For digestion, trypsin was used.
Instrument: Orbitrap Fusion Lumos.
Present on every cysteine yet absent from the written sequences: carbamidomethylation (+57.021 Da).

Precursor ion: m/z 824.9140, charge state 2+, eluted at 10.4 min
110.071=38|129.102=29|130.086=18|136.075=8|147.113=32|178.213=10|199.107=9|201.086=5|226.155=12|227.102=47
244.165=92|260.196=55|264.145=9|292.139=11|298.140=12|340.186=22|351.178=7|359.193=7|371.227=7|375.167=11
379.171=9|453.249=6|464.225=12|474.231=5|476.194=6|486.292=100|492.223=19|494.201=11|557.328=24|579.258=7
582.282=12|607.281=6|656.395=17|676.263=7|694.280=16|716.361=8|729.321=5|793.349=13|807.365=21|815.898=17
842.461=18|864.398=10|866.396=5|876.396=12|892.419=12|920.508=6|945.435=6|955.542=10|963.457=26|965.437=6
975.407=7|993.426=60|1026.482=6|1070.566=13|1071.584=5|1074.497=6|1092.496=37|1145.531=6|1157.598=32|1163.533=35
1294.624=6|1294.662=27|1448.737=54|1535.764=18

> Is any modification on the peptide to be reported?
Yes, the following: acetylation on the N-terminus.

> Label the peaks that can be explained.
y1 147.113 | y2 260.196 | y4 486.292 | y5 557.328 | y6 656.395 | y8 842.461 | y9 955.542 | y10 1070.566 | y11 1157.598 | y12 1294.662 | y14 1448.737 | y15 1535.764 | b2 201.086 | b3 298.140 | b5 492.223 | b6 579.258 | b7 694.280 | b8 807.365 | b10 993.426 | b11 1092.496 | b12 1163.533 | y1-H2O 129.102 | y1-NH3 130.086 | y3-H2O 371.227 | y14-NH3 2+ 716.361 | b7-H2O 676.263 | b10-H2O 975.407 | b11-H2O 1074.497 | b12-H2O 1145.531 | a5 464.225 | a10 965.437 | precursor-H2O 2+ 815.898 | internal PE-CO 199.107 | internal PE 227.102 | internal PGH 292.139 | internal PEI 340.186 | internal SPGH 379.171 | internal PGHSD 494.201 | internal PGHSDL 607.281 | imm. H 110.071

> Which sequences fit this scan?
[Acetyl]-ASPGHSDLGEVAPEIK
Certainty: confident
Close rivals: nothing close

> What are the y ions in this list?
y1, y2, y4, y5, y6, y8, y9, y10, y11, y12, y14 and y15.

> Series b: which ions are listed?
b2, b3, b5, b6, b7, b8, b10, b11 and b12.

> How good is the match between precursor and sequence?
The calculated m/z comes out at 824.9125, for an error of +1.8 ppm.